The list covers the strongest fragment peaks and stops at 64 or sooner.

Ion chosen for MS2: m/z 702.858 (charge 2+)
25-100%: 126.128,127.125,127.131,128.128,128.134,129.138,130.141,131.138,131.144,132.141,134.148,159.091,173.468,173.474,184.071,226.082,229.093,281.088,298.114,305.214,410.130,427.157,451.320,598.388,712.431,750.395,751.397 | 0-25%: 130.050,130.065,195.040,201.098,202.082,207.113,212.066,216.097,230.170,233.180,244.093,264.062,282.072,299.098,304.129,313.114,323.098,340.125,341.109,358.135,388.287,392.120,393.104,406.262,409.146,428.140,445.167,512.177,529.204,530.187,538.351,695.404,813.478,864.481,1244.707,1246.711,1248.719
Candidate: (+42.01)-SNNSFTNFK(+304.21)
Conf.: near certain
Lower-ranked matches: -
Modifications: acetylation on the N-terminus and an iTRAQ 8-plex tag on K9
Calculated monoisotopic mass: 1403.6988 Da
Bonds covered: 8 of 8
Protein: Glucose-6-phosphate isomerase (PGI1, P12709)
Marked peaks: 130.050 (b1), 216.097 (a2), 226.082 (b2-H2O), 244.093 (b2), 305.214 (cleaved tag), 340.125 (b3-H2O), 341.109 (b3-NH3), 358.135 (b3), 427.157 (b4-H2O), 428.140 (b4-NH3), 445.167 (b4), 451.320 (y1), 598.388 (y2), 695.404 (y3-NH3), 712.431 (y3), 813.478 (y4)

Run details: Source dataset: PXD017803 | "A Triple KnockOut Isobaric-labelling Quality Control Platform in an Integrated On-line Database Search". The analysed material came from Saccharomyces cerevisiae. Protease: trypsin. Ion dissociation was performed by HCD.